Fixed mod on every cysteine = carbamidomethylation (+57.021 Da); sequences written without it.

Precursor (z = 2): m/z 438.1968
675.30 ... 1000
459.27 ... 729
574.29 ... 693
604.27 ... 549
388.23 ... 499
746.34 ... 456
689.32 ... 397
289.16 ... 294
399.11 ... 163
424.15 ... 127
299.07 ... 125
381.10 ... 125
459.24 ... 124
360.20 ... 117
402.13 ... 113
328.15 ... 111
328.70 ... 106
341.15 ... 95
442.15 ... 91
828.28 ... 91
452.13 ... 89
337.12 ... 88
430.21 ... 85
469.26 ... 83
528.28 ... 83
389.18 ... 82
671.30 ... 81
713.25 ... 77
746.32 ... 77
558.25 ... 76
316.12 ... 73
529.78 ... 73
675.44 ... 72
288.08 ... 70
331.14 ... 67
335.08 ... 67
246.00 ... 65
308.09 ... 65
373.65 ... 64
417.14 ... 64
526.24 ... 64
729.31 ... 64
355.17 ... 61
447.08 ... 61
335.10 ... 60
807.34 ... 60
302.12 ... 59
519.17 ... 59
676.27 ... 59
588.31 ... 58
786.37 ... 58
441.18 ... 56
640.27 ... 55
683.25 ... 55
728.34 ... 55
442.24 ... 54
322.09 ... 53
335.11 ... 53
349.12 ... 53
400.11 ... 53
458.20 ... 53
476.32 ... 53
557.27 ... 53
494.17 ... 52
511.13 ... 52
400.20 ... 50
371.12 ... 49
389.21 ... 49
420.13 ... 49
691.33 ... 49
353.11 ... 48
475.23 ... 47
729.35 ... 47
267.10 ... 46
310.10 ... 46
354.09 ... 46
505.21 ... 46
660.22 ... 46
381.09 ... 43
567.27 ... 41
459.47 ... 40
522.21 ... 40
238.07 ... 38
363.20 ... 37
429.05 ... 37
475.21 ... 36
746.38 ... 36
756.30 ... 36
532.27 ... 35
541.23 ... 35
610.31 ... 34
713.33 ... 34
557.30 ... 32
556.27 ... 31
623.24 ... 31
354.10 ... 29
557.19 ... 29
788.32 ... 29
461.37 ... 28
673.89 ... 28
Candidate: EGDDAVNR, probability 99%
Modified residues: none
Theoretical neutral mass: 874.3781 Da
Precursor error: +1.1 ppm
Cleavages seen: 6 of 7
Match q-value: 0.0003
Source protein: Metalloprotease MmpA (mmpA, Q9A710)
Residues: 98-105
Protein's organism: Caulobacter vibrioides
Precursor neutral mass: 874.379 Da
Matched peaks: {"y2": 289.16, "y3": 388.23, "b4-H2O": 399.11, "y4-NH3": 442.24, "y4": 459.27, "y5-NH3": 557.27, "y5": 574.29, "y6-H2O": 671.30, "y6": 689.32, "y7-H2O": 728.34, "y7-NH3": 729.31, "y7": 746.34}

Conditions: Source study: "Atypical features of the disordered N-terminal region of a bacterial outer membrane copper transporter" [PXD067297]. Species sampled: Caulobacter vibrioides NA1000. Sample conditions: strain: NA1000; medium: PYE. Digestion was done with trypsin. The spectra were recorded on timsTOF Pro.